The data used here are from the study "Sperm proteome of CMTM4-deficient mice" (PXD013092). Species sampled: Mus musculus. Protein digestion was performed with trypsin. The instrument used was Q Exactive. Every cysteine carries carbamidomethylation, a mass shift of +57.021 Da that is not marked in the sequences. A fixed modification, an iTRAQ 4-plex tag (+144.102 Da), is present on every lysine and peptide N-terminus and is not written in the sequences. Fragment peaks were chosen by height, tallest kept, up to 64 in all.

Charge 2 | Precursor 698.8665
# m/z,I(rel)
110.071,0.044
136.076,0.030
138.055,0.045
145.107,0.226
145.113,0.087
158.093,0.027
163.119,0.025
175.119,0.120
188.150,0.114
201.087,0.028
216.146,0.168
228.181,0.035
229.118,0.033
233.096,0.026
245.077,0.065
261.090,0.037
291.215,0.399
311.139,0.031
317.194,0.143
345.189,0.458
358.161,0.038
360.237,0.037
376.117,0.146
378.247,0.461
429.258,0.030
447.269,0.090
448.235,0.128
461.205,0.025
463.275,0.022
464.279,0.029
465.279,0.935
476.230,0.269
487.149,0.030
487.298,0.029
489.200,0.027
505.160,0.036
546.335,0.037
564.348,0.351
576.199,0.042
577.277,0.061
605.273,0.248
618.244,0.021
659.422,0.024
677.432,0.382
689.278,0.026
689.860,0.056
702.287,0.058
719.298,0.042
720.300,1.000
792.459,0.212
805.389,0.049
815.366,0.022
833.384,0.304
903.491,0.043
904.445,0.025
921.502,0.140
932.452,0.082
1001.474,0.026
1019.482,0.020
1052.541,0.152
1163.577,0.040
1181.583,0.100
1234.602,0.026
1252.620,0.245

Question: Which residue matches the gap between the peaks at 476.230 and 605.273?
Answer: For a gap of 129.043, the match is glutamate (E), with residue mass 129.043.

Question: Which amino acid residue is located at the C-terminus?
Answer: Lysine, i.e. K.

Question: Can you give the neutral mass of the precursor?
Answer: Subtract 1.00728 from the m/z and multiply the result by 2: 1395.718 Da.

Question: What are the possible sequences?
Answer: AEMEDLVSSK (0.99)

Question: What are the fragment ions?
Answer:
b5	720.300
y3	465.279
y2	378.247
b2	345.189
y1	291.215
y5	677.432
y4	564.348
b6	833.384
b3	476.230
b4	605.273
y6	792.459
b1	216.146
y8	1052.541
internal MED	376.117
a2	317.194
y7	921.502
a3	448.235
a1	188.150
y9	1181.583
y3-H2O	447.269
b7	932.452
internal ED	245.077
a4	577.277
b5-H2O	702.287
prec-H2O(2+)	689.860
a6	805.389
y7-H2O	903.491
y9-H2O	1163.577
internal EDL	358.161
y2-H2O	360.237
internal EM	261.090
y4-H2O	546.335
internal EMED	505.160
internal DL	229.118
internal MEDL	489.200
internal EM-CO	233.096
b8-H2O	1001.474
y5-H2O	659.422
b6-H2O	815.366
b8	1019.482

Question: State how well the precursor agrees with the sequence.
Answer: Calculated m/z: 698.8652; error: +1.8 ppm.

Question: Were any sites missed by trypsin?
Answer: No missed cleavages.

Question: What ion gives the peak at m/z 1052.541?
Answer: The ion y8 accounts for m/z 1052.541: the last 8 residues (MEDLVSSK), charge 1+.